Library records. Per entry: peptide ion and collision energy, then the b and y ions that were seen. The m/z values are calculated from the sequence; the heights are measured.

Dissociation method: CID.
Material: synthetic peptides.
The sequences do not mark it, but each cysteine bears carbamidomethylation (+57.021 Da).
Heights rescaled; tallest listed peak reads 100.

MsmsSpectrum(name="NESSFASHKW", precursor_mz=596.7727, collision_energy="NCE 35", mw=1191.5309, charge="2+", productMz=np.array([205.097,244.093,314.664,331.125,333.192,388.198,430.680,431.714,470.251,475.230,494.728,539.751,557.283,565.225,628.320,636.262,723.294,775.389,860.353,862.421,949.453,988.448]), relInt=np.array([45,58,10,16,58,6,10,13,39,52,71,55,61,90,52,6,3,32,26,42,100,87]), label=["y1","b2","y5++","b3","y2","y6++","b8++","y7++","y3","y8++","b9++","y9++","y4","b5","y5","b6","b7","y6","b8","y7","y8","b9"])

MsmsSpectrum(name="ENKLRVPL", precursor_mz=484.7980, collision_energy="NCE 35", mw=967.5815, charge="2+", productMz=np.array([229.155,242.666,244.093,321.190,328.223,363.255,370.724,372.188,419.251,420.277,484.324,597.408,641.373,725.503,740.441,837.494,839.546]), relInt=np.array([67,5,3,2,11,25,11,8,100,69,2,62,7,18,43,21,3]), label=["y2","y4++","b2","b5++","y3","y6++","b6++","b3","b7++","y7++","y4","y5","b5","y6","b6","b7","y7"])

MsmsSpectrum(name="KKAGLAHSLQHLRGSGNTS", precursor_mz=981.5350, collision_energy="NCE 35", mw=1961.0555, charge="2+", productMz=np.array([321.140,328.234,385.256,453.780,498.340,517.809,569.377,678.317,706.436,720.931,732.869,789.411,791.401,792.958,793.468,817.922,821.468,853.440,878.490,906.552,917.488,928.460,929.014,1034.611,1056.518,1169.602,1171.669,1256.634,1284.754,1393.693,1440.855,1464.730,1497.876,1634.836,1641.930,1705.873,1833.968]), relInt=np.array([3,2,2,2,8,6,7,12,14,9,5,8,21,7,6,9,10,29,15,15,48,100,26,19,14,13,9,36,7,27,3,20,4,2,6,8,3]), label=["y3","b3","b4","b9++","b5","b10++","b6","y7","b7","b13++","y14++","y15++","y8","b15++","b8","y16++","b16++","y17++","b17++","b9","y18++","y9","b18++","b10","y10","y11","b11","y12","b12","y13","b13","y14","b14","y16","b16","y17","y18"])

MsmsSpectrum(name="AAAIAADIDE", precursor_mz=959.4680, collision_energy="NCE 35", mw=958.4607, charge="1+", productMz=np.array([327.203,398.240,469.277,562.235,584.304,633.273,697.388,746.357,812.415,817.394]), relInt=np.array([3,8,11,6,59,15,100,11,45,6]), label=["b4","b5","b6","y5","b7","y6","b8","y7","b9","y8"])

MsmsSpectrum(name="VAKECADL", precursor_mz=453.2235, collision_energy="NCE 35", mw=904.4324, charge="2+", productMz=np.array([132.102,171.113,247.129,299.208,318.166,330.163,368.171,387.676,403.689,428.250,478.197,588.281,607.239,659.318,735.334,774.345,806.371]), relInt=np.array([6,26,27,4,4,2,2,100,2,8,4,12,8,40,95,46,27]), label=["y1","b2","y2","b3","y3","b6++","y6++","b7++","y7++","b4","y4","b5","y5","b6","y6","b7","y7"])

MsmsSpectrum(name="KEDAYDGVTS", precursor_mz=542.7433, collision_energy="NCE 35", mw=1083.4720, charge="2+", productMz=np.array([207.098,258.145,363.187,373.172,439.698,444.209,478.214,490.222,607.272,641.278,712.315,722.299,779.321,878.389,979.437]), relInt=np.array([28,1,3,3,4,6,10,95,15,5,2,10,4,100,25]), label=["y2","b2","y4","b3","b8++","b4","y5","b9++","b5","y6","y7","b6","b7","b8","b9"])

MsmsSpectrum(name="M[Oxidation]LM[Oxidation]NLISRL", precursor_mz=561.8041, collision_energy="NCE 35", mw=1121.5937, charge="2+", productMz=np.array([261.127,288.203,375.235,408.162,431.744,488.319,496.257,522.205,601.403,635.289,715.446,748.373,835.405,862.482,975.566,991.506]), relInt=np.array([12,11,58,8,6,59,100,5,11,30,24,24,4,28,2,1]), label=["b2","y2","y3","b3","y7++","y4","b8++","b4","y5","b5","y6","b6","b7","y7","y8","b8"])

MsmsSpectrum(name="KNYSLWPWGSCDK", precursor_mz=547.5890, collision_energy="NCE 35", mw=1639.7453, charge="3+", productMz=np.array([243.145,396.706,425.182,445.232,509.202,518.221,538.272,566.224,606.325,618.279,752.303,792.404,849.356]), relInt=np.array([3,17,100,5,3,11,8,13,14,2,6,40,18]), label=["b2","b6++","y7++","b7++","y4","y8++","b8++","y5","b5","y10++","y6","b6","y7"])

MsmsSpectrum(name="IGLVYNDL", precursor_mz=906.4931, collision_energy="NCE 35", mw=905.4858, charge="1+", productMz=np.array([284.197,361.172,383.265,524.235,546.329,623.304,660.372,736.388,775.398,793.409]), relInt=np.array([3,3,7,34,21,18,18,9,100,21]), label=["b3","y3","b4","y4","b5","y5","b6","y6","b7","y7"])

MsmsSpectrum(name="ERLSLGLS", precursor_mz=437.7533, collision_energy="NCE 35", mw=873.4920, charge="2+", productMz=np.array([219.134,276.155,286.151,328.690,385.232,389.239,399.235,476.271,486.267,589.356,599.351,656.373,769.457]), relInt=np.array([4,5,3,2,100,4,2,3,5,4,13,14,56]), label=["y2","y3","b2","b6++","b7++","y4","b3","y5","b4","y6","b5","b6","b7"])

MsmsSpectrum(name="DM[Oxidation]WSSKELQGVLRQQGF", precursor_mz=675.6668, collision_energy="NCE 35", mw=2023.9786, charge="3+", productMz=np.array([223.108,263.070,351.166,374.709,424.243,440.679,449.149,452.754,479.225,497.221,516.783,536.181,561.250,573.325,589.761,623.213,635.326,637.846,639.295,695.837,701.894,745.410,748.410,751.308,773.888,788.926,837.917,847.478,880.351,881.965,901.946,904.500,930.457,993.435,1032.558,1121.493,1178.515,1277.583]), relInt=np.array([7,6,3,3,2,2,9,7,9,6,5,7,24,4,12,4,29,7,53,20,2,7,45,3,34,9,35,6,5,54,100,24,51,7,3,5,2,1]), label=["y2","b2","y3","y6++","y7++","b7++","b3","y8++","y4","b8++","y9++","b4","b9++","y10++","b10++","b5","y5","y11++","b11++","b12++","y12++","y13++","y6","b6","b13++","y14++","b14++","y7","b7","y15++","b15++","y8","b16++","b8","y9","b9","b10","b11"])

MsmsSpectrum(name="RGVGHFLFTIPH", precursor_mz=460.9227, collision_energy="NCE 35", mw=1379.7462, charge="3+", productMz=np.array([156.077,185.614,234.134,253.130,254.143,307.668,327.677,364.211,366.214,370.220,384.219,437.745,467.261,506.274,507.279,508.277,564.819,584.319,613.346,614.330,654.347,727.414,767.431,874.482,1128.631]), relInt=np.array([10,8,2,44,33,3,100,5,8,37,99,21,8,2,66,32,13,55,14,76,13,26,5,5,1]), label=["y1","b4++","y4++","y2","b5++","y5++","b6++","y6++","y3","b4","b7++","y7++","y4","y8++","b5","b9++","b10++","y10++","b11++","y5","b6","y6","b7","y7","b10"])